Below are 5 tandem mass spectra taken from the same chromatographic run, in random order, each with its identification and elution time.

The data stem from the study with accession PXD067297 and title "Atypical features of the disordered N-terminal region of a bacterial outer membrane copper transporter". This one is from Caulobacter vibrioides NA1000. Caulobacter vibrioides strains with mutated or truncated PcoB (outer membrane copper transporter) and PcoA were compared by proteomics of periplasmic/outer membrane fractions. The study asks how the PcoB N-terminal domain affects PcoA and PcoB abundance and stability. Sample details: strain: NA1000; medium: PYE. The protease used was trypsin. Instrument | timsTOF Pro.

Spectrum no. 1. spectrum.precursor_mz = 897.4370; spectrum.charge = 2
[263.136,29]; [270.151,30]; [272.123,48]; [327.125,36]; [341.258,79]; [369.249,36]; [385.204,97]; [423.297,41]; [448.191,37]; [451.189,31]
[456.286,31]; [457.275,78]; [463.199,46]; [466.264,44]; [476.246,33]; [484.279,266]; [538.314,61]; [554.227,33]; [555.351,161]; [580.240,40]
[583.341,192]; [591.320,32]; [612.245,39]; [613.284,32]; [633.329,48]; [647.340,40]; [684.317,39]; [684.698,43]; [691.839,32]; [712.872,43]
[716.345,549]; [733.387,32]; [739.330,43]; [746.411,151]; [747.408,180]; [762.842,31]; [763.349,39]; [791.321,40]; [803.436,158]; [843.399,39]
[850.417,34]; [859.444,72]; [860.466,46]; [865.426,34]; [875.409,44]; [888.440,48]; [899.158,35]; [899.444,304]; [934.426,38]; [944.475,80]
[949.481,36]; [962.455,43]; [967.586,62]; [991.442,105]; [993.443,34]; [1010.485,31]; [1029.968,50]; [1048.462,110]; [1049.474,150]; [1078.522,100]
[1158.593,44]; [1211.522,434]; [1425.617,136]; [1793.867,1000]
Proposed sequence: VGLVDVYGGSMPSGWNR
Confidence in the match: confident, 99%
Labelled peaks:
[263.136,29] "unassigned"; [270.151,30] "unassigned"; [272.123,48] "unassigned"; [327.125,36] "unassigned"; [341.258,79] "unassigned"; [369.249,36] "b4"; [385.204,97] "unassigned"; [423.297,41] "unassigned"; [448.191,37] "unassigned"; [451.189,31] "unassigned"
[456.286,31] "unassigned"; [457.275,78] "unassigned"; [463.199,46] "unassigned"; [466.264,44] "b5-H2O"; [476.246,33] "unassigned"; [484.279,266] "b5"; [538.314,61] "unassigned"; [554.227,33] "unassigned"; [555.351,161] "a6"; [580.240,40] "unassigned"
[583.341,192] "b6"; [591.320,32] "unassigned"; [612.245,39] "unassigned"; [613.284,32] "unassigned"; [633.329,48] "unassigned"; [647.340,40] "unassigned"; [684.317,39] "unassigned"; [684.698,43] "unassigned"; [691.839,32] "unassigned"; [712.872,43] "unassigned"
[716.345,549] "y6"; [733.387,32] "unassigned"; [739.330,43] "unassigned"; [746.411,151] "b7"; [747.408,180] "unassigned"; [762.842,31] "y14²⁺"; [763.349,39] "y14²⁺ M+1"; [791.321,40] "unassigned"; [803.436,158] "b8"; [843.399,39] "unassigned"
[850.417,34] "unassigned"; [859.444,72] "unassigned"; [860.466,46] "b9"; [865.426,34] "unassigned"; [875.409,44] "unassigned"; [888.440,48] "p-H2O²⁺"; [899.158,35] "unassigned"; [899.444,304] "unassigned"; [934.426,38] "y8"; [944.475,80] "unassigned"
[949.481,36] "unassigned"; [962.455,43] "unassigned"; [967.586,62] "unassigned"; [991.442,105] "y9"; [993.443,34] "unassigned"; [1010.485,31] "unassigned"; [1029.968,50] "unassigned"; [1048.462,110] "y10"; [1049.474,150] "unassigned"; [1078.522,100] "b11"
[1158.593,44] "unassigned"; [1211.522,434] "y11"; [1425.617,136] "y13"; [1793.867,1000] "p"
Elution time: 43.7 minutes

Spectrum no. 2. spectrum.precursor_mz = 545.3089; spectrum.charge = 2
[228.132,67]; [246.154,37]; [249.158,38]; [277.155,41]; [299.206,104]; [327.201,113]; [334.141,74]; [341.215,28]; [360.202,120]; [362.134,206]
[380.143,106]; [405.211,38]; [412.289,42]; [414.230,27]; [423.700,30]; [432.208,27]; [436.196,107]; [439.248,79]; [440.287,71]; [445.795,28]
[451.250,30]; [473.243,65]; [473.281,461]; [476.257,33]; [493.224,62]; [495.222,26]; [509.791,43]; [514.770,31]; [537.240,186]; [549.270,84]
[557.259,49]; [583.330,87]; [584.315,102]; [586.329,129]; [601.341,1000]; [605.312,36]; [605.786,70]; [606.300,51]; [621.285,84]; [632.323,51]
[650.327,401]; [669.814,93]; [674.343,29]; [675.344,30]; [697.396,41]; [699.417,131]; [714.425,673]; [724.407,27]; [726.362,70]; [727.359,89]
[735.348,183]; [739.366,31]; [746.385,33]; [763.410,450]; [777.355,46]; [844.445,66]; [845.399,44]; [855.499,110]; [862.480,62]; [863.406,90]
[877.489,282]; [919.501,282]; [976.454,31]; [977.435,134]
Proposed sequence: AVGVILTGM[Oxidation]GR
Confidence in the match: confident, 99%
Labelled peaks:
[228.132,67] "b3"; [246.154,37] "unassigned"; [249.158,38] "unassigned"; [277.155,41] "unassigned"; [299.206,104] "a4"; [327.201,113] "b4"; [334.141,74] "unassigned"; [341.215,28] "unassigned"; [360.202,120] "unassigned"; [362.134,206] "unassigned"
[380.143,106] "unassigned"; [405.211,38] "unassigned"; [412.289,42] "a5"; [414.230,27] "unassigned"; [423.700,30] "unassigned"; [432.208,27] "unassigned"; [436.196,107] "y4"; [439.248,79] "unassigned"; [440.287,71] "b5"; [445.795,28] "unassigned"
[451.250,30] "y9-H2O²⁺"; [473.243,65] "y5-CH4SO"; [473.281,461] "unassigned"; [476.257,33] "unassigned"; [493.224,62] "unassigned"; [495.222,26] "unassigned"; [509.791,43] "y10²⁺"; [514.770,31] "unassigned"; [537.240,186] "y5"; [549.270,84] "unassigned"
[557.259,49] "unassigned"; [583.330,87] "unassigned"; [584.315,102] "unassigned"; [586.329,129] "y6-CH4SO"; [601.341,1000] "unassigned"; [605.312,36] "unassigned"; [605.786,70] "unassigned"; [606.300,51] "unassigned"; [621.285,84] "unassigned"; [632.323,51] "unassigned"
[650.327,401] "y6"; [669.814,93] "unassigned"; [674.343,29] "unassigned"; [675.344,30] "unassigned"; [697.396,41] "unassigned"; [699.417,131] "y7-CH4SO"; [714.425,673] "unassigned"; [724.407,27] "unassigned"; [726.362,70] "unassigned"; [727.359,89] "unassigned"
[735.348,183] "unassigned"; [739.366,31] "unassigned"; [746.385,33] "y7-NH3"; [763.410,450] "y7"; [777.355,46] "unassigned"; [844.445,66] "unassigned"; [845.399,44] "unassigned"; [855.499,110] "y9-CH4SO"; [862.480,62] "y8"; [863.406,90] "unassigned"
[877.489,282] "unassigned"; [919.501,282] "y9"; [976.454,31] "unassigned"; [977.435,134] "unassigned"
Elution time: 28.5 minutes

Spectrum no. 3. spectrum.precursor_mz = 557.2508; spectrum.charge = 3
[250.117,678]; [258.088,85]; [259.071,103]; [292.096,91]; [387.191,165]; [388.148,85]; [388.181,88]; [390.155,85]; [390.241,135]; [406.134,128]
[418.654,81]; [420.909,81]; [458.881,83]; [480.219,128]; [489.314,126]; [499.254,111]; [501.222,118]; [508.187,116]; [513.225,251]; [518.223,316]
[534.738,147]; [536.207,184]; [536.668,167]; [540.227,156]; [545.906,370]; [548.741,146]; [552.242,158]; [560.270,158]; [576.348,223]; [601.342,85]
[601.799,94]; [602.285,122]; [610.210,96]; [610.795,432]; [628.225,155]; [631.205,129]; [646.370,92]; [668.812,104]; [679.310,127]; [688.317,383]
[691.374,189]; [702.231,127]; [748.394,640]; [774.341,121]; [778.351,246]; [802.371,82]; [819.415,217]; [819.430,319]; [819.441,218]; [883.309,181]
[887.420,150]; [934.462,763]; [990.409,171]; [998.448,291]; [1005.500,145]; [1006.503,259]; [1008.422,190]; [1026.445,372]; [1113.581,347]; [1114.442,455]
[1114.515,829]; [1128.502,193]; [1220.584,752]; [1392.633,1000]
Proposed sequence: NYGDTNADAGDSVSKR
Confidence in the match: confident, 99%
Labelled peaks:
[250.117,678] "a2"; [258.088,85] "unassigned"; [259.071,103] "unassigned"; [292.096,91] "unassigned"; [387.191,165] "unassigned"; [388.148,85] "int GDTN"; [388.181,88] "unassigned"; [390.155,85] "unassigned"; [390.241,135] "y3"; [406.134,128] "unassigned"
[418.654,81] "unassigned"; [420.909,81] "unassigned"; [458.881,83] "unassigned"; [480.219,128] "unassigned"; [489.314,126] "y4"; [499.254,111] "unassigned"; [501.222,118] "unassigned"; [508.187,116] "unassigned"; [513.225,251] "unassigned"; [518.223,316] "unassigned"
[534.738,147] "unassigned"; [536.207,184] "unassigned"; [536.668,167] "unassigned"; [540.227,156] "unassigned"; [545.906,370] "unassigned"; [548.741,146] "unassigned"; [552.242,158] "unassigned"; [560.270,158] "y11²⁺"; [576.348,223] "y5"; [601.342,85] "unassigned"
[601.799,94] "unassigned"; [602.285,122] "y12-NH3²⁺"; [610.210,96] "unassigned"; [610.795,432] "y12²⁺"; [628.225,155] "unassigned"; [631.205,129] "unassigned"; [646.370,92] "unassigned"; [668.812,104] "unassigned"; [679.310,127] "unassigned"; [688.317,383] "unassigned"
[691.374,189] "y6"; [702.231,127] "unassigned"; [748.394,640] "y7"; [774.341,121] "unassigned"; [778.351,246] "y15²⁺"; [802.371,82] "unassigned"; [819.415,217] "unassigned"; [819.430,319] "y8"; [819.441,218] "unassigned"; [883.309,181] "unassigned"
[887.420,150] "unassigned"; [934.462,763] "y9"; [990.409,171] "unassigned"; [998.448,291] "unassigned"; [1005.500,145] "y10"; [1006.503,259] "unassigned"; [1008.422,190] "unassigned"; [1026.445,372] "unassigned"; [1113.581,347] "unassigned"; [1114.442,455] "unassigned"
[1114.515,829] "unassigned"; [1128.502,193] "unassigned"; [1220.584,752] "y12"; [1392.633,1000] "y14"
Elution time: 11.9 minutes

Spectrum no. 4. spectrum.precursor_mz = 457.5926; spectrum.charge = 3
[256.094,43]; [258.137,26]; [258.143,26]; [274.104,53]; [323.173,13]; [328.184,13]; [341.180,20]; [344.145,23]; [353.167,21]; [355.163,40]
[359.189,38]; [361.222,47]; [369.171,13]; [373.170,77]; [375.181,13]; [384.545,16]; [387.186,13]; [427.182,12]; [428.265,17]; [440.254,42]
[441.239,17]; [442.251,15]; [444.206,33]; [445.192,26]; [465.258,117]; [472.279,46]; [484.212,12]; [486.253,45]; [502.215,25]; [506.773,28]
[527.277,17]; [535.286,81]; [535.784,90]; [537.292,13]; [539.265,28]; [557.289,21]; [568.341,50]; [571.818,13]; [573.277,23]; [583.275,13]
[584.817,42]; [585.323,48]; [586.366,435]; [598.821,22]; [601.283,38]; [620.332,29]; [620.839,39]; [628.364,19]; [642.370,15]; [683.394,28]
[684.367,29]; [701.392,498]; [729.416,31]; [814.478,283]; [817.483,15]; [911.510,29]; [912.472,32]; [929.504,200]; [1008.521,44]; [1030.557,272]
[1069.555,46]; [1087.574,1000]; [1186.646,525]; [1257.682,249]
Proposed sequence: LAVGTDIDKPSVR
Confidence in the match: confident, 99%
Labelled peaks:
[256.094,43] "int GTD-H2O"; [258.137,26] "unassigned"; [258.143,26] "int VGT"; [274.104,53] "int GTD"; [323.173,13] "unassigned"; [328.184,13] "unassigned"; [341.180,20] "int DKP"; [344.145,23] "int DID"; [353.167,21] "unassigned"; [355.163,40] "unassigned"
[359.189,38] "unassigned"; [361.222,47] "y3"; [369.171,13] "unassigned"; [373.170,77] "int VGTD"; [375.181,13] "unassigned"; [384.545,16] "unassigned"; [387.186,13] "int GTDI"; [427.182,12] "unassigned"; [428.265,17] "unassigned"; [440.254,42] "y4-H2O"
[441.239,17] "y4-NH3"; [442.251,15] "unassigned"; [444.206,33] "unassigned"; [445.192,26] "int TDID"; [465.258,117] "y8²⁺"; [472.279,46] "unassigned"; [484.212,12] "unassigned"; [486.253,45] "unassigned"; [502.215,25] "unassigned"; [506.773,28] "y9-H2O²⁺"
[527.277,17] "unassigned"; [535.286,81] "y10-H2O²⁺"; [535.784,90] "y10-NH3²⁺"; [537.292,13] "unassigned"; [539.265,28] "unassigned"; [557.289,21] "b6"; [568.341,50] "unassigned"; [571.818,13] "unassigned"; [573.277,23] "unassigned"; [583.275,13] "unassigned"
[584.817,42] "y11-H2O²⁺"; [585.323,48] "y11-H2O²⁺ M+1"; [586.366,435] "y5"; [598.821,22] "b12²⁺"; [601.283,38] "unassigned"; [620.332,29] "y12-H2O²⁺"; [620.839,39] "y12-NH3²⁺"; [628.364,19] "unassigned"; [642.370,15] "unassigned"; [683.394,28] "y6-H2O"
[684.367,29] "y6-NH3"; [701.392,498] "y6"; [729.416,31] "unassigned"; [814.478,283] "y7"; [817.483,15] "unassigned"; [911.510,29] "y8-H2O"; [912.472,32] "y8-NH3"; [929.504,200] "y8"; [1008.521,44] "unassigned"; [1030.557,272] "y9"
[1069.555,46] "y10-H2O"; [1087.574,1000] "y10"; [1186.646,525] "y11"; [1257.682,249] "y12"
Elution time: 24.7 minutes

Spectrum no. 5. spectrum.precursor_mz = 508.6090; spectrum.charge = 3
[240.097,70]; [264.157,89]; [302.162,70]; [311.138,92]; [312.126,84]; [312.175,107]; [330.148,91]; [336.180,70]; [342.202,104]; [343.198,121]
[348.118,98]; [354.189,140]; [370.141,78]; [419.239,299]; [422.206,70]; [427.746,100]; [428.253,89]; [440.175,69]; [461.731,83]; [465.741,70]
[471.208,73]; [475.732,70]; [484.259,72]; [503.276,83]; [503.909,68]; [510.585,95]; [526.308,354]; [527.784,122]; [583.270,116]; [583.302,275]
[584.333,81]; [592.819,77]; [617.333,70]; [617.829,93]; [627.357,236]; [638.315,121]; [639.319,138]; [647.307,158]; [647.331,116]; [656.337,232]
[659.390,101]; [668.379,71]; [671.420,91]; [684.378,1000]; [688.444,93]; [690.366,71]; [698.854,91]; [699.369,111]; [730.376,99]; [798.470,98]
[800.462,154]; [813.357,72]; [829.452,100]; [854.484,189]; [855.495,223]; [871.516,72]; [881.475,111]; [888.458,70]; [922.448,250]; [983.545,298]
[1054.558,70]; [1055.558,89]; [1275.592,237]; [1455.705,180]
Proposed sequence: LVEQAEGLGTTLHR
Confidence in the match: confident, 99%
Labelled peaks:
[240.097,70] "unassigned"; [264.157,89] "unassigned"; [302.162,70] "unassigned"; [311.138,92] "unassigned"; [312.126,84] "unassigned"; [312.175,107] "y2"; [330.148,91] "unassigned"; [336.180,70] "unassigned"; [342.202,104] "b3"; [343.198,121] "unassigned"
[348.118,98] "unassigned"; [354.189,140] "unassigned"; [370.141,78] "unassigned"; [419.239,299] "unassigned"; [422.206,70] "unassigned"; [427.746,100] "y8²⁺"; [428.253,89] "unassigned"; [440.175,69] "unassigned"; [461.731,83] "unassigned"; [465.741,70] "unassigned"
[471.208,73] "unassigned"; [475.732,70] "unassigned"; [484.259,72] "unassigned"; [503.276,83] "unassigned"; [503.909,68] "unassigned"; [510.585,95] "unassigned"; [526.308,354] "y4"; [527.784,122] "y10²⁺"; [583.270,116] "unassigned"; [583.302,275] "y11-NH3²⁺"
[584.333,81] "unassigned"; [592.819,77] "unassigned"; [617.333,70] "unassigned"; [617.829,93] "unassigned"; [627.357,236] "y5"; [638.315,121] "unassigned"; [639.319,138] "unassigned"; [647.307,158] "unassigned"; [647.331,116] "y12-H2O²⁺"; [656.337,232] "y12²⁺"
[659.390,101] "unassigned"; [668.379,71] "unassigned"; [671.420,91] "unassigned"; [684.378,1000] "y6"; [688.444,93] "unassigned"; [690.366,71] "unassigned"; [698.854,91] "unassigned"; [699.369,111] "unassigned"; [730.376,99] "unassigned"; [798.470,98] "unassigned"
[800.462,154] "unassigned"; [813.357,72] "unassigned"; [829.452,100] "unassigned"; [854.484,189] "y8"; [855.495,223] "unassigned"; [871.516,72] "unassigned"; [881.475,111] "unassigned"; [888.458,70] "unassigned"; [922.448,250] "unassigned"; [983.545,298] "unassigned"
[1054.558,70] "y10"; [1055.558,89] "y10 M+1"; [1275.592,237] "unassigned"; [1455.705,180] "unassigned"
Elution time: 26.7 minutes